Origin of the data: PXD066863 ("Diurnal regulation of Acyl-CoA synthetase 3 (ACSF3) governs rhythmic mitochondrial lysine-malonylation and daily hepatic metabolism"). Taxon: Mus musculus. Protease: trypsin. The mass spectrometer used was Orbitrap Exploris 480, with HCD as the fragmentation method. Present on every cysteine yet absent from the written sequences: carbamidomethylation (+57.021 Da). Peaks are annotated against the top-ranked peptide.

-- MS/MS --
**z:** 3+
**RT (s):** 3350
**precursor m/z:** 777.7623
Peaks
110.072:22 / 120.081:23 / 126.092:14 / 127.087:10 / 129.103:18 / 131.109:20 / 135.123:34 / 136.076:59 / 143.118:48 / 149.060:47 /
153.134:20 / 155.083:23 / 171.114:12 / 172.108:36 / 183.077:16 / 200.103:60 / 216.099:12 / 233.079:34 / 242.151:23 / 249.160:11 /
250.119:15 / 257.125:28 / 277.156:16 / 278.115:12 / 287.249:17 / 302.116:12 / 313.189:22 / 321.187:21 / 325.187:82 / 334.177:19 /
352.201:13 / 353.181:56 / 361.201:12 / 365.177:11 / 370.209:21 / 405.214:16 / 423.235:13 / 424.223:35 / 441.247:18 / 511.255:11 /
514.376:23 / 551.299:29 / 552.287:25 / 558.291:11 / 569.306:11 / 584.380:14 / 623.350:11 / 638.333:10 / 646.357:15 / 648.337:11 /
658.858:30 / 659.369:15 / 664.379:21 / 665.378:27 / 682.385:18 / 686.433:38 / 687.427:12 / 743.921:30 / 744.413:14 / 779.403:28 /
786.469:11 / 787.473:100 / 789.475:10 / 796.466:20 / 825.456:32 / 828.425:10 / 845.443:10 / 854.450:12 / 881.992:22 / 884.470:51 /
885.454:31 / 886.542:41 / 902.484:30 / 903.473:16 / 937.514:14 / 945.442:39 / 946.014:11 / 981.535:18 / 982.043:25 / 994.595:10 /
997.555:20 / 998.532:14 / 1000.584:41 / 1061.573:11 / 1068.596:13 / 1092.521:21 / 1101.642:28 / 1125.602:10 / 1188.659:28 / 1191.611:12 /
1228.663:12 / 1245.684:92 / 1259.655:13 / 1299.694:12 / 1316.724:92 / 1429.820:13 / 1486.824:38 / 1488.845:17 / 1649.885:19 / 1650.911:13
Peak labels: y1 +K[Label:13C(6)] = 153.134 | y2 +K[Label:13C(6)] = 287.249 | y4 +QV = 514.376 | y6 +GD = 686.433 | y7 +T = 787.473 | y8 +V = 886.542 | y9 +N = 1000.584 | y10 +T = 1101.642 | y11 +S = 1188.659 | y12 +G = 1245.684 | y12++ = 623.350 | y13 +A = 1316.724 | y13++ = 658.858 | y14 +I = 1429.820 | y15 +G = 1486.824 | y15++ = 743.921 | y16 +Y = 1649.885 | y16++ = 825.456 | y17++ +L = 881.992 | y18++ +Q = 946.014 | y19++ +A = 981.535 | b2 +QA = 200.103 | b3 +G = 257.125 | b4 +I = 370.209 | b5 +A = 441.247 | b6 +Q = 569.306 | b7 +L = 682.385 | b8 +Y = 845.443 | b9 +G = 902.484 | y1-H2O = 135.123 | y12-NH3 = 1228.663 | y13-NH3 = 1299.694 | y18-NH3++ = 937.514 | b2-NH3 = 183.077 | b4-H2O = 352.201 | b4-NH3 = 353.181 | b5-H2O = 423.235 | b5-NH3 = 424.223 | b6-H2O = 551.299 | b6-NH3 = 552.287 | b7-H2O = 664.379 | b8-NH3 = 828.425 | b9-H2O = 884.470 | b9-NH3 = 885.454 | b10-H2O = 997.555 | b10-NH3 = 998.532 | b11-H2O = 1068.596 | b12-H2O = 1125.602 | a2 = 172.108 | internal GI-CO = 143.118 | internal GI = 171.114 | internal TN = 216.099 | internal QL = 242.151 | internal LY-CO = 249.160 | internal LY = 277.156 | internal IAQ = 313.189 | internal LYG = 334.177 | internal QLY = 405.214 | Imm-Y = 136.076 | y19++ 13C = 982.043
Call: QAGIAQLYGIAGSTNVTGDQVK[Label:13C(6)]K[Label:13C(6)]
Chance of being right: 99%
Other contenders: n/a
Modified residues: a heavy SILAC label on K22 and a heavy SILAC label on K23
Molecular formula: C88[13C]12H167N29O34
Precursor mass error: +0.8 ppm
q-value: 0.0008
Species: Mus musculus